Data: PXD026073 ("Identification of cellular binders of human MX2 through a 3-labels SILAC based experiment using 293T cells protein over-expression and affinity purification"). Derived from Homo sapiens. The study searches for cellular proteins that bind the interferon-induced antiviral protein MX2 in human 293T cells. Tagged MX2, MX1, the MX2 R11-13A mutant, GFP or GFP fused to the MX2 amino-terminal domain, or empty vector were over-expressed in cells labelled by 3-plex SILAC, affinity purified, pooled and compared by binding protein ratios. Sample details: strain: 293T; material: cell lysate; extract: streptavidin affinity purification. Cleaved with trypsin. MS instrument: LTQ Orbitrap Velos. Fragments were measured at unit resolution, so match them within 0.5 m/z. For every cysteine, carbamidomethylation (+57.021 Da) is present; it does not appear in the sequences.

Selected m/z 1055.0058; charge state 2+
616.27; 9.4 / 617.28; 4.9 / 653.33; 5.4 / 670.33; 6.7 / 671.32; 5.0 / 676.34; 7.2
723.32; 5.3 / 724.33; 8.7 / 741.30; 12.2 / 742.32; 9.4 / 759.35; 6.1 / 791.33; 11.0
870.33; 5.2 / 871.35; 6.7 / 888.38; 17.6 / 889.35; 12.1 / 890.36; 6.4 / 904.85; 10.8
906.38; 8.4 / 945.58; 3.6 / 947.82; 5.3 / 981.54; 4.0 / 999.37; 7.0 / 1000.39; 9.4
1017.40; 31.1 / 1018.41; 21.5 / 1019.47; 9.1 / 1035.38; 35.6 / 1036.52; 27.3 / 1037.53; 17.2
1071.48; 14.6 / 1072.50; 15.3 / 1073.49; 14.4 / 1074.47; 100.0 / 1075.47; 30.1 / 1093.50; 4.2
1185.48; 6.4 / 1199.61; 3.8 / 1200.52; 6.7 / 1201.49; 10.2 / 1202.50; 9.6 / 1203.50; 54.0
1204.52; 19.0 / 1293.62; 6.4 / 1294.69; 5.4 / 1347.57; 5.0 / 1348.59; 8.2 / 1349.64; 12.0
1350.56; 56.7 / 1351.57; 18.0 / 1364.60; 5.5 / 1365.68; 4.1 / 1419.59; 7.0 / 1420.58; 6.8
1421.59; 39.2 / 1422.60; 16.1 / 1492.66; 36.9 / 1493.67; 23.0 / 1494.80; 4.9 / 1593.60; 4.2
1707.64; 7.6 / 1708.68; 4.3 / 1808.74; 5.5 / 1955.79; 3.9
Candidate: NSVTGGTAAFEPSVDYCVVK[+8.0142]
Reliability: 0.99
Other candidates: -
Modified residues: a heavy SILAC label on K20
Bond coverage: 11 of 19
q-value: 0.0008
Source protein: Multifunctional protein CAD (CAD, P27708)
Residues: 720-739
Organism: Homo sapiens
Residues the ladder does not order: N1-V3, P12-S13, Y16-K20
Assignments: 676.34 = y5 | 791.33 = y6 +D | 890.36 = y7 +V | 1074.47 = y9 +PS | 1203.50 = y10 +E | 1350.56 = y11 +F | 1421.59 = y12 +A | 1492.66 = y13 +A | 1593.60 = y14 +T | 1707.64 = y16 +GG | 1808.74 = y17 +T | 904.85 = y17^2 | 759.35 = b9 | 906.38 = b10 +F | 1035.38 = b11 +E | 1185.48 = y10-H2O | 945.58 = y18-H2O^2 | 670.33 = b8-H2O | 741.30 = b9-H2O | 888.38 = b10-H2O | 1017.40 = b11-H2O | 1201.49 = b13-H2O | 1036.52 = b11 isotope | 1075.47 = y9 isotope | 1204.52 = y10 isotope | 1351.57 = y11 isotope | 1422.60 = y12 isotope | 1493.67 = y13 isotope | 1708.68 = y16 isotope